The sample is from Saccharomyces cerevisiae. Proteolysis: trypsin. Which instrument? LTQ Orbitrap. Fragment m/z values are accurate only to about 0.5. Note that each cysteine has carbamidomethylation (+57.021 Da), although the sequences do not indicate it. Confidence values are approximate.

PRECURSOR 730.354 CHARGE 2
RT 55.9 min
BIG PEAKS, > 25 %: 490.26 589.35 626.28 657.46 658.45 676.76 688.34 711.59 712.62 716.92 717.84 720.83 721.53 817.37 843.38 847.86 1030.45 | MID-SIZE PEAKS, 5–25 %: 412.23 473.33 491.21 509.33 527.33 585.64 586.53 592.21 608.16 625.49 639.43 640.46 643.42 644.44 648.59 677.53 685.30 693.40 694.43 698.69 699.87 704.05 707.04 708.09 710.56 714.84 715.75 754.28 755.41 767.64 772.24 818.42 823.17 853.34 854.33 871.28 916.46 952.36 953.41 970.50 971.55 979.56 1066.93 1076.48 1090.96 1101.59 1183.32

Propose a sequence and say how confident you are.
AGTEANVEVVNNDK (prob. 0.99)

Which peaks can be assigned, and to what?
412.23  b5-H2O
473.33  y4-NH3
490.26  y4
491.21  y4 13C
589.35  y5
626.28  b7-NH3
643.42  b7
644.44  b7 13C
688.34  y6
721.53  parent-H2O 2+
754.28  b8-H2O
772.24  b8
817.37  y7
818.42  y7 13C
843.38  a9
853.34  b9-H2O
871.28  b9
916.46  y8
952.36  b10-H2O
970.50  b10
971.55  b10 13C
1030.45  y9
1101.59  y10

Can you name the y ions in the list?
y4, y5, y6, y7, y8, y9 and y10.

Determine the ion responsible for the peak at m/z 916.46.
Assignment for m/z 916.46: y8, i.e. the last 8 residues (VEVVNNDK), charge 1+.

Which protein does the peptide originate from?
Protein HIT1 (HIT1, P46973), residues 49 to 62.